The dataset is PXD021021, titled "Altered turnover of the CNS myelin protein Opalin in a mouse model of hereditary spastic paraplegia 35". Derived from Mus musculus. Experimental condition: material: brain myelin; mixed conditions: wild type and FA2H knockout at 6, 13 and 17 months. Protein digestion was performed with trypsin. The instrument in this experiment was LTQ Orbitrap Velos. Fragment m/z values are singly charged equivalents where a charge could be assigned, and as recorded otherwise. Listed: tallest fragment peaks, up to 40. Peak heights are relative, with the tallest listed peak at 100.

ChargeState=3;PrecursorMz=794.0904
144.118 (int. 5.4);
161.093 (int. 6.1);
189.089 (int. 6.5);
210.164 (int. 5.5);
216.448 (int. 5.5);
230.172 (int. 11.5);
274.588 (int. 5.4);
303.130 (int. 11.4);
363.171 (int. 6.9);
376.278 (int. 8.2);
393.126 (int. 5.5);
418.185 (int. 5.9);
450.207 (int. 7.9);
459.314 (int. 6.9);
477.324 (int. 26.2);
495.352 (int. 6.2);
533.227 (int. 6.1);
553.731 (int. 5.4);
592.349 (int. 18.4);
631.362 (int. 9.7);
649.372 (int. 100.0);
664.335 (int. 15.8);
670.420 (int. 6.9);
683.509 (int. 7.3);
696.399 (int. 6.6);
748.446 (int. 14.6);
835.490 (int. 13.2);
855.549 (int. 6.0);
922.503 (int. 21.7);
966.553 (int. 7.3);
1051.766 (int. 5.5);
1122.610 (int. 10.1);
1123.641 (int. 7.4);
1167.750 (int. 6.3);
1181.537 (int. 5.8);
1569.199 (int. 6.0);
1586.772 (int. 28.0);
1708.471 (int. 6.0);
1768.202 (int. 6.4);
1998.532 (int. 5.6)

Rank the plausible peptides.
TSNFTLVGSHTLSLSSVGDTK(tmt)
Estimated probability: 99%

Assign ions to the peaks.
649.372 [y4] | 477.324 [y2] | 922.503 [y7] | 592.349 [y3] | 664.335 [b6] | 748.446 [y5] | 230.172 [tag ion] | 303.130 [b3] | 1122.610 [y9] | 631.362 [y4-H2O] | 376.278 [y1] | 459.314 [y2-H2O] | 189.089 [b2] | 161.093 [a2] | 533.227 [b5-H2O]

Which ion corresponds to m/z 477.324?
Peak m/z 477.324 -> y2: the last 2 residues (TK), charge 1+.